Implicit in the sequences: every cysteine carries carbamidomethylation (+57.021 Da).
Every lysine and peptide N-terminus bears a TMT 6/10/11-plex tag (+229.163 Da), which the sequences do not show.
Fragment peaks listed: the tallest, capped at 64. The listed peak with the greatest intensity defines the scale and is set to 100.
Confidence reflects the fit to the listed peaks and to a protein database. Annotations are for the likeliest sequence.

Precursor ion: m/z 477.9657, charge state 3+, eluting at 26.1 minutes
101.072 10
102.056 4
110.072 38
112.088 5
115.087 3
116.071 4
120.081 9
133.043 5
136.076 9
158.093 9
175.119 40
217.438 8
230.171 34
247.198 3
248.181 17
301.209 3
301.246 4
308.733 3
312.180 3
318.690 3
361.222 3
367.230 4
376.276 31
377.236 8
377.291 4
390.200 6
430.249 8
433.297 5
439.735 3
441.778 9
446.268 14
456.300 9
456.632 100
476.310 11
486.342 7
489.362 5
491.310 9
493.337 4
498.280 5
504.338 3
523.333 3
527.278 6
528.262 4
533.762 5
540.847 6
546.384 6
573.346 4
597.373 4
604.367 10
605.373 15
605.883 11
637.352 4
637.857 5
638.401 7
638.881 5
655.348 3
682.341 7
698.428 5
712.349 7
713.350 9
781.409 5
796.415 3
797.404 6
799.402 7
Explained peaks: 112.088 (immonium R-NH3), 158.093 (y1-NH3), 175.119 (y1), 230.171 (tag ion), 456.632 (precursor-CH4SO³⁺), 486.342 (y4), 698.428 (y6)
Peptide: M[Oxidation]KPDVVLR
Confidence: 0.90
Theoretical neutral mass: 1430.8685 Da | Measured neutral mass: 1430.875 Da | Residues the ladder does not order: M1-K2, P3-D4, V5-L7

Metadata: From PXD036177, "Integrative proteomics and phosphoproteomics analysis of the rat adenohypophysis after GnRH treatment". Origin (species): Rattus norvegicus. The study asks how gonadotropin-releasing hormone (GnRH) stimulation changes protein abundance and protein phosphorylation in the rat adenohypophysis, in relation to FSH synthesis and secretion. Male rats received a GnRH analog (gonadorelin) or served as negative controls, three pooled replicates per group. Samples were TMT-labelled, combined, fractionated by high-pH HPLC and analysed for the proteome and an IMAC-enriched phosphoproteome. Conditions of this sample: material: adenohypophysis; multiplexed conditions: negative control and GnRH (gonadorelin) treated. The protein sample was treated with trypsin for digestion. These are HCD spectra acquired on Q Exactive HF.